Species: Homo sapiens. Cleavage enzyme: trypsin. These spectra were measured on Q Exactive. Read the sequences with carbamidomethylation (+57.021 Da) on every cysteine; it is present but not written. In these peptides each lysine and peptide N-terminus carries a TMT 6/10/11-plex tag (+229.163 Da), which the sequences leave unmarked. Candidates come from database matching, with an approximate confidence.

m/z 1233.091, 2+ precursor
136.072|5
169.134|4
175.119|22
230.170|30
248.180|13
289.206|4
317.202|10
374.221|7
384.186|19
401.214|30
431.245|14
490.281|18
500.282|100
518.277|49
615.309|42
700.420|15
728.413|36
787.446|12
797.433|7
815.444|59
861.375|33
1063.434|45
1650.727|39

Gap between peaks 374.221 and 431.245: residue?
Measured gap 57.024 versus residue mass 57.021: a match to glycine (G).

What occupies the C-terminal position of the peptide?
Arginine, i.e. R.

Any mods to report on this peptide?
The answer is no.

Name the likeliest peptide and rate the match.
SGGSPLSPVIYDSDMDDVPER - firm

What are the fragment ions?
y4 at 500.282 | b7 at 815.444 | b4 at 518.277 | y9 at 1063.434 | y5 at 615.309 | y14 at 1650.727 | b6 at 728.413 | y7 at 861.375 | y3 at 401.214 | cleaved tag at 230.170 | y1 at 175.119 | y3-17 at 384.186 | a4 at 490.281 | a6 at 700.420 | b3 at 431.245 | a7 at 787.446 | b1 at 317.202 | b2 at 374.221 | b7-18 at 797.433 | a1 at 289.206

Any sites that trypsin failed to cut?
Count: 0.

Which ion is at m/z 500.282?
The ion y4 accounts for m/z 500.282: the last 4 residues (VPER), charge 1+.